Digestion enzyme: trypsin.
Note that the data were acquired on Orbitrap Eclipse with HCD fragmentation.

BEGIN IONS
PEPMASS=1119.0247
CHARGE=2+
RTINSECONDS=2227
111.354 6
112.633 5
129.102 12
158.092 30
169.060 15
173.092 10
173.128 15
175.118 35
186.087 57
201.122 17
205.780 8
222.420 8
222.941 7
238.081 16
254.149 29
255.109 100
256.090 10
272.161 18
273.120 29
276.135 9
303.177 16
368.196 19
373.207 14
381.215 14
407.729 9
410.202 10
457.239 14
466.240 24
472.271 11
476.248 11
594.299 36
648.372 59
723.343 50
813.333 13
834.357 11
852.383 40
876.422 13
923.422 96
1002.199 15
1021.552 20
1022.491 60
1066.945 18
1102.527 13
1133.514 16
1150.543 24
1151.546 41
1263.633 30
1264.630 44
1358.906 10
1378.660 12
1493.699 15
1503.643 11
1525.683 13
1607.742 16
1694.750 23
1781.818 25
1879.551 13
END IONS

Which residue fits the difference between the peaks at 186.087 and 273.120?
The interval measures 87.033 and matches serine (S), residue mass 87.032.

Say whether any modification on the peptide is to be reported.
No modification to report.

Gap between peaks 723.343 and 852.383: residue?
Peak-to-peak difference 129.040; matches glutamate (E), residue mass 129.043.

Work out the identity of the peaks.
y1 +R (175.118); y2 +Q (303.177); y3 +Y (466.240); y4 +Q (594.299); y5 +E (723.343); y6 +E (852.383); y7 +A (923.422); y8 +V (1022.491); y9 +Q (1150.543); y10 +L (1263.633); y11 +D (1378.660); b2 +NA (186.087); b3 +S (273.120); b5 +LA (457.239); y9-NH3 (1133.514); b2-NH3 (169.060); b3-H2O (255.109); b3-NH3 (256.090); b4-H2O (368.196); a2 (158.092); int. SL-CO (173.128); int. SL (201.122); int. ASL-H2O (254.149); int. ASL (272.161); y10 13C (1264.630)

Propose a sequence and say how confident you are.
NASLASSNNDLQVAEEQYQR, confident, 99%

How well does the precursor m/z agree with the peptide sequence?
The calculated value is m/z 1119.0251, and the resulting error is -0.3 ppm.

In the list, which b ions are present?
b2, b3 and b5.

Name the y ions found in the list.
y1, y2, y3, y4, y5, y6, y7, y8, y9, y10 and y11.